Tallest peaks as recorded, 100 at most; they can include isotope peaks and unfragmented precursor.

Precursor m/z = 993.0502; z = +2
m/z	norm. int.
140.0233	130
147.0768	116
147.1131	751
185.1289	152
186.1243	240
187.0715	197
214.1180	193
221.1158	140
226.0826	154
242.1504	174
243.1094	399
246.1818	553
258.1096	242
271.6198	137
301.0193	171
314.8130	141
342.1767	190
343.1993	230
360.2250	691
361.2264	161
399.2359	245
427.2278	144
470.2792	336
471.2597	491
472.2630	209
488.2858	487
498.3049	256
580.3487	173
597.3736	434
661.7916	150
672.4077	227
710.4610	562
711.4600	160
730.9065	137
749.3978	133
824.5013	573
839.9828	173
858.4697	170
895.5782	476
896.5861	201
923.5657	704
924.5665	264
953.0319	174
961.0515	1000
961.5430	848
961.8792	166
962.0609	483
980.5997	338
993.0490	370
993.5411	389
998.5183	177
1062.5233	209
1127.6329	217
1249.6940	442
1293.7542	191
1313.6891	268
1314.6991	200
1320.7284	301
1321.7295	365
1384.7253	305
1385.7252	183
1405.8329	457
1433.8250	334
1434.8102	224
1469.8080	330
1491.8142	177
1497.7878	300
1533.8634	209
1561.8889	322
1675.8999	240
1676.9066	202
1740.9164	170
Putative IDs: {"LERVVLNVGM[Oxidation]GEAIQNVK": "99%"}
Molecular formula: C85H149N25O27S
Precursor mass error: +4.2 ppm
Explained intensity: 66%
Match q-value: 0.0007
Protein: Large ribosomal subunit protein uL5 (rplE, A0A0K2G9J7)
Position in protein: 67-84
Precursor neutral mass: 1984.086 Da
Assigned peaks:
y1	147.1131
int AI	185.1289
int NV-CO	186.1243
int GE	187.0715
int NV	214.1180
int IQ	242.1504
int QN	243.1094
y2	246.1818
int GEA	258.1096
int QNV	342.1767
y3-NH3	343.1993
y3	360.2250
y3 M+1	361.2264
b3	399.2359
int AIQN	427.2278
y4-NH3	471.2597
y4-NH3 M+1	472.2630
y4	488.2858
b4	498.3049
b5-NH3	580.3487
b5	597.3736
y6	672.4077
b6	710.4610
b6 M+1	711.4600
b7	824.5013
y8	858.4697
a8	895.5782
a8 M+1	896.5861
b8	923.5657
b8 M+1	924.5665
precursor-CH4SO++	961.0515
b9	980.5997
precursor++	993.0490
y10	1062.5233
b10	1127.6329
b12-CH4SO	1249.6940
b12	1313.6891
b12 M+1	1314.6991
b13-CH4SO	1320.7284
b13-CH4SO M+1	1321.7295
b13	1384.7253
b13 M+1	1385.7252

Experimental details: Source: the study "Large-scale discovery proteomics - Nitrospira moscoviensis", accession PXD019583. The biological source of the sample is Nitrospira moscoviensis. The protein sample was treated with trypsin for digestion. Spectra were acquired on Q Exactive.